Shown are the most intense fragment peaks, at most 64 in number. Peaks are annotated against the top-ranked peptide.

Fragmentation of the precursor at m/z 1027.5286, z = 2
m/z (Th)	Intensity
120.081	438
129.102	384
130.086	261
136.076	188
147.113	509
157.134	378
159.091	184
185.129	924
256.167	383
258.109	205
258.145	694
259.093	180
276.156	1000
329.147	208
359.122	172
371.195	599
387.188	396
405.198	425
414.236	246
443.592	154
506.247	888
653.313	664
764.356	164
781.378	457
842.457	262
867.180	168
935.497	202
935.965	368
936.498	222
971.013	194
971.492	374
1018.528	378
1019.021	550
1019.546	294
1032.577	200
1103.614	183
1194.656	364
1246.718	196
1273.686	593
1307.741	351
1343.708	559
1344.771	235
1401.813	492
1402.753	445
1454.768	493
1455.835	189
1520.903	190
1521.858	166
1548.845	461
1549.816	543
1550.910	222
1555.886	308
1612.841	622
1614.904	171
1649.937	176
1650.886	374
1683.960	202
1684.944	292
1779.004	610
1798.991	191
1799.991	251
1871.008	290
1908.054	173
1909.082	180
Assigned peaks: y1 +K 147.113 | y2 +E 276.156 | y3 +E 405.198 | y4 +T 506.247 | y5 +F 653.313 | y6 +Q 781.378 | y12 1454.768 | y14 +GT 1612.841 | b2 +LA 185.129 | b3 +A 256.167 | b4 +D 371.195 | b13 1273.686 | b15 +QF 1548.845 | y1-H2O 129.102 | y1-NH3 130.086 | y2-H2O 258.145 | y3-H2O 387.188 | y6-NH3 764.356 | b9-H2O 842.457 | a2 157.134 | precursor-H2O 2+ 1018.528 | precursor-NH3 2+ 1019.021 | AAD internal 258.109 | EE internal 259.093 | AADA internal 329.147 | immonium F 120.081
Peptide: LAADAGTFLSRAVQFTEEK (confidence 99%)
Modifications: none; Formula: C91H144N24O30; Calculated monoisotopic mass: 2053.0480 Da; Mass error: -2.6 ppm; Share of listed intensity explained: 55%; Backbone bonds with an ion: 11 of 18; Protein's organism: Homo sapiens; Order not fixed by the main ion series: L1-A2, G6-T7, F8-V13

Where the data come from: The material is from Homo sapiens. The digest was prepared with trypsin. Ion dissociation was performed by HCD.